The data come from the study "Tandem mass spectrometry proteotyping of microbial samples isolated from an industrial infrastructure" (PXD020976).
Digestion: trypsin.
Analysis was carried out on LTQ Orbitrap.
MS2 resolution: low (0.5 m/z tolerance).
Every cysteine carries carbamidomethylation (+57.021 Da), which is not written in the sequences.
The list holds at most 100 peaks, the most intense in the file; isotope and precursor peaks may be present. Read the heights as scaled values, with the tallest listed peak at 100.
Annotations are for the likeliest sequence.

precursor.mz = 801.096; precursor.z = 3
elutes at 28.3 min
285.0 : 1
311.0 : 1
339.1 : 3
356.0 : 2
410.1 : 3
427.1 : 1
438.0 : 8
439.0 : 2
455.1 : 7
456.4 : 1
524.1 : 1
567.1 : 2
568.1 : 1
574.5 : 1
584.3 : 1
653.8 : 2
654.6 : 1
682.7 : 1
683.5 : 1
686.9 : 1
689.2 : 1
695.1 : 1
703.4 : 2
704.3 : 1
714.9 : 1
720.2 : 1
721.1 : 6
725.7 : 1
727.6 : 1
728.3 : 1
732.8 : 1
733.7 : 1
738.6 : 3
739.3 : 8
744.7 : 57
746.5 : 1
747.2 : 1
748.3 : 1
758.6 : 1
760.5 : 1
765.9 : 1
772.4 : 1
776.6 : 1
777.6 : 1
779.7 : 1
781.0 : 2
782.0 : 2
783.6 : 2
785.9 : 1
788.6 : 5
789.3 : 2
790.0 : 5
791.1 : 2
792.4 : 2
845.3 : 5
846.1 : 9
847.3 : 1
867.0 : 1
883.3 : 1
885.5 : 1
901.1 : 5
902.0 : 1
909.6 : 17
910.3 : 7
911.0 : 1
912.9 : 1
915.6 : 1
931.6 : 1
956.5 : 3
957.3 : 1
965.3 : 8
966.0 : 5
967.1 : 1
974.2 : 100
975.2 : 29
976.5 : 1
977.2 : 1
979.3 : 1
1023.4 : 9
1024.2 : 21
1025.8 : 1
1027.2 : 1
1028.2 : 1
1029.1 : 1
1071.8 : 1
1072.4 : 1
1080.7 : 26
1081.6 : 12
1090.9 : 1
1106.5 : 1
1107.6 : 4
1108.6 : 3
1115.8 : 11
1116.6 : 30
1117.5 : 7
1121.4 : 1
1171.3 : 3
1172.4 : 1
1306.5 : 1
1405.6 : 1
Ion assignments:
974.2: y17²⁺
744.7: y20³⁺
1116.6: y20²⁺
1080.7: y19²⁺
909.6: y16²⁺
1023.4: y18²⁺
965.3: y17-H2O²⁺
455.1: b5
721.1: y19³⁺
788.6: y14²⁺
339.1: b4-NH3
703.4: y12²⁺
Peptide: AVANVEQNGIVFLDEIDKIASR
Confidence in the match: secure, 99%
PTMs: none | Formula: C105H173N29O35 | Cleavages seen: 7 of 21 | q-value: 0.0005 | Neutral mass: 2400.266 Da | Order taken from the database: A1-V2, Q7-N8, G9-I10, V11-R22